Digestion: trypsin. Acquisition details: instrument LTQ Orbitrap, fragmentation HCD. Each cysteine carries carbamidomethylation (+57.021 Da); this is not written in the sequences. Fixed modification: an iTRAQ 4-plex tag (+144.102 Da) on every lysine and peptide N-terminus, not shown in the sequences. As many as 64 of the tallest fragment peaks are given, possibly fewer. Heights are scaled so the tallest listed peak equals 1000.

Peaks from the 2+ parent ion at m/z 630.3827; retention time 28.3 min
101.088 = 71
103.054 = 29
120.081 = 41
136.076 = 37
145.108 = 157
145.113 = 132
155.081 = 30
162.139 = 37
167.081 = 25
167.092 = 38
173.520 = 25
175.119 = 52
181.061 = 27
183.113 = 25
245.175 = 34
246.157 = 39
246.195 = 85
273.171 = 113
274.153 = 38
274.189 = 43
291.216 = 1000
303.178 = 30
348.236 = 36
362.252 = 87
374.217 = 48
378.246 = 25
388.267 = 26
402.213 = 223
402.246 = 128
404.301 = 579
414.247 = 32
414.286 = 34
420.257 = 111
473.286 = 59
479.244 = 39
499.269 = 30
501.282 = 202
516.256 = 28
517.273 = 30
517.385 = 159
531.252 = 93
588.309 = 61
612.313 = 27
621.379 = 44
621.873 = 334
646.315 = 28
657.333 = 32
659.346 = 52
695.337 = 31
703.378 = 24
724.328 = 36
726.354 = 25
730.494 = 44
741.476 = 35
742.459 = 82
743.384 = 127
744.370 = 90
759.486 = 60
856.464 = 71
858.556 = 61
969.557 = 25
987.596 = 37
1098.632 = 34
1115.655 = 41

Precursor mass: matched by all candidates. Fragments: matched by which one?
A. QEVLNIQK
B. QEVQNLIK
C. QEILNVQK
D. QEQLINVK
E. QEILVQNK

Select B (QEVQNLIK). Looking at matched b and y ions, we get 8 for A, 12 for B, 6 for C, 7 for D and 6 for E.

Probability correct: 0.99
Ion assignments:
y1	291.216
y2	404.301
y3	517.385
y5	759.486
y6	858.556
y7	987.596
b1	273.171
b2	402.213
b3	501.282
b5	743.384
b6	856.464
b7	969.557
y1-NH3	274.189
y5-NH3	742.459
b4-NH3	612.313
b5-NH3	726.354
a1	245.175
a2	374.217
a3	473.286
p-H2O^2	621.379
p-NH3^2	621.873